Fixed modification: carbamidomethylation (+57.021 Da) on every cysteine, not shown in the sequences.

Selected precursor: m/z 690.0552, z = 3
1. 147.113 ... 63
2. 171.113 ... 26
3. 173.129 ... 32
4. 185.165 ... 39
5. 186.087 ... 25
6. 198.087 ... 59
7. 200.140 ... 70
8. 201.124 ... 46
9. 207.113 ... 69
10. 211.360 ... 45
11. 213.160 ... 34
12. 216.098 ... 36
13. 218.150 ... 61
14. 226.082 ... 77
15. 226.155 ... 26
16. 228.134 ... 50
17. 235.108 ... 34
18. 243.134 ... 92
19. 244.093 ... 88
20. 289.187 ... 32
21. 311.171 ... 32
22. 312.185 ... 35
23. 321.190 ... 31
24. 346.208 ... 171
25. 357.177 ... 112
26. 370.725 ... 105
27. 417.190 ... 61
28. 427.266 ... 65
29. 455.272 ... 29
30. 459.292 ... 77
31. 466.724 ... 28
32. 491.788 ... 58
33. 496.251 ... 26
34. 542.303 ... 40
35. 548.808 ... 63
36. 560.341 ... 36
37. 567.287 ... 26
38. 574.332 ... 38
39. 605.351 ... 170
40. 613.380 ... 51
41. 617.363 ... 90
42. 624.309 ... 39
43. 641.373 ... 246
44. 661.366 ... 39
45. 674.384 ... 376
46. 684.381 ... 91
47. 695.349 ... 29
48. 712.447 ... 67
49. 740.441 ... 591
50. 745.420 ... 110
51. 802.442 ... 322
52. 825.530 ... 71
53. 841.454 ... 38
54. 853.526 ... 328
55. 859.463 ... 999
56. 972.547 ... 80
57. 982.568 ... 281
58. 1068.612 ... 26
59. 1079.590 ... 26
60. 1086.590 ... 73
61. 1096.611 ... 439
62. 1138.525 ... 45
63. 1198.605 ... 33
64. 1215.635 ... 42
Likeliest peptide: RLGQSVVIENLGGAGGTIGAAK [near certain, 99%]
Mods: none
Calculated monoisotopic mass: 2067.1437 Da
Precursor mass error: +0.1 ppm
Intensity explained: 92%
Backbone bonds with an ion: 18 of 21
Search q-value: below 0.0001
Organism: Cupriavidus necator
Order not fixed by the main ion series: R1-Q4
Assigned peaks: {"y1": 147.113, "y2": 218.150, "y3": 289.187, "y4": 346.208, "y5": 459.292, "y6": 560.341, "y7": 617.363, "y8": 674.384, "y9": 745.420, "y10": 802.442, "y11": 859.463, "y12": 972.547, "y13": 1086.590, "y14": 1215.635, "b4": 455.272, "b5": 542.303, "b6": 641.373, "b6^2+": 321.190, "b7": 740.441, "b7^2+": 370.725, "b8": 853.526, "b8^2+": 427.266, "b9": 982.568, "b9^2+": 491.788, "b10": 1096.611, "b10^2+": 548.808, "b11^2+": 605.351, "y2-H2O": 200.140, "y2-NH3": 201.124, "y11-H2O": 841.454, "y14-NH3": 1198.605, "b6-H2O^2+": 312.185, "b10-NH3": 1079.590, "a6": 613.380, "a7": 712.447, "a8": 825.530, "a10": 1068.612, "precursor-NH3^3+": 684.381, "internal LG": 171.113, "internal VI-CO": 185.165, "internal GQ": 186.087, "internal QS-H2O": 198.087, "internal VI": 213.160, "internal QS": 216.098, "internal EN-H2O": 226.082, "internal NL": 228.134, "internal IE": 243.134, "internal EN": 244.093, "internal IEN": 357.177}

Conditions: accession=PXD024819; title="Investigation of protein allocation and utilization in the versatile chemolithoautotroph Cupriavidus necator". Sample species: Cupriavidus necator H16. Experimental condition: strain: H16 (DSM 428); genome: GCA_000009285.2; material: whole cells; setting: chemostat steady state; medium: minimal medium, ammonium limitation (fructose carbon source); dilution rate: 0.25 per hour. Digestion enzyme: trypsin. MS instrument: Q Exactive HF | fragmentation: HCD.